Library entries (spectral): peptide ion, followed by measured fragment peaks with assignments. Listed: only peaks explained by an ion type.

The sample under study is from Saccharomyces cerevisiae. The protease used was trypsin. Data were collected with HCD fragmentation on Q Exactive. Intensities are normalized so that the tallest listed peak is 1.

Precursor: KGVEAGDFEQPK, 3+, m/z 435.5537
ion 120.081: 1.00 <imm(F)>
ion 244.165: 0.78 <y2>
ion 129.102: 0.49 <y1-H2O>
ion 657.320: 0.40 <b7>
ion 501.265: 0.38 <y4>
ion 414.234: 0.23 <b4>
ion 147.112: 0.21 <y1>
ion 354.211: 0.18 <y3-H2O>
ion 648.332: 0.18 <y5>
ion 355.196: 0.17 <y3-NH3>
ion 485.270: 0.16 <b5>
ion 102.055: 0.15 <imm(E)>
ion 285.192: 0.09 <b3>
ion 483.257: 0.09 <y4-H2O>
ion 101.071: 0.08 <imm(Q)>
ion 372.221: 0.08 <y3>
ion 226.155: 0.08 <y2-H2O>
ion 324.670: 0.07 <y5^2>
ion 542.288: 0.07 <b6>
ion 173.055: 0.06 <internal GD>
ion 524.281: 0.06 <b6-H2O>
Reliability: 0.99